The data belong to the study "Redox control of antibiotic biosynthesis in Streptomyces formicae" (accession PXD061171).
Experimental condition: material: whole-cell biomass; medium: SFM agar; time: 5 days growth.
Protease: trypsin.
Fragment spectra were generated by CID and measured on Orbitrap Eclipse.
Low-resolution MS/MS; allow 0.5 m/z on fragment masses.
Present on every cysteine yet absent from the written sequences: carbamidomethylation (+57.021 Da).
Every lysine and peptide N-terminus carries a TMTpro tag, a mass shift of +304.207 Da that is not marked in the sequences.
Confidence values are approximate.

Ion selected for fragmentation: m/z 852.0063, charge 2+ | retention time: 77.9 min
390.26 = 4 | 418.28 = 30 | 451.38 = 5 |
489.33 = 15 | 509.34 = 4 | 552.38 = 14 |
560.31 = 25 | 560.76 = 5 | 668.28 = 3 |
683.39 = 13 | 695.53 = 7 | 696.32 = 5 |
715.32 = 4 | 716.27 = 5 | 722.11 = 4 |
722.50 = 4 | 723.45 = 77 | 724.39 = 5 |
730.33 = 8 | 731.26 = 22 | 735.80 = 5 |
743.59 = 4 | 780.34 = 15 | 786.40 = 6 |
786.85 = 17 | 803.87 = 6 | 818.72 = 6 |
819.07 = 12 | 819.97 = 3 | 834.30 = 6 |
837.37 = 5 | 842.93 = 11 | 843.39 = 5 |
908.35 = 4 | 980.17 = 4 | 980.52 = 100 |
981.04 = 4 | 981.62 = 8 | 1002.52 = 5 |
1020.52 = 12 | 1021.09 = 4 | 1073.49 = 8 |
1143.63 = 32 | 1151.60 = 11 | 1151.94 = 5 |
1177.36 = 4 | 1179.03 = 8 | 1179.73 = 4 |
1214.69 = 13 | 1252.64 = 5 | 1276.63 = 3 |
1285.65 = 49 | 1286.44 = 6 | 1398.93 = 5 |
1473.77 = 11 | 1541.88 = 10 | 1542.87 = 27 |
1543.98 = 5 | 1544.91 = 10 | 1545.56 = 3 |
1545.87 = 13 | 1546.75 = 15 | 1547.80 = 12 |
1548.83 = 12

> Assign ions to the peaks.
390.26 a1; 418.28 b1; 451.38 y1; 489.33 b2; 552.38 y2; 560.31 b3; 683.39 y3; 695.53 a4; 723.45 b4; 724.39 b4 13C; 842.93 parent-H2O²⁺; 980.52 y6; 1002.52 b7-H2O; 1020.52 b7; 1143.63 y7; 1151.60 b8; 1214.69 y8; 1252.64 b9; 1285.65 y9

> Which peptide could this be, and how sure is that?
IAAYPSLMTK
ID confidence: secure
Runners-up: none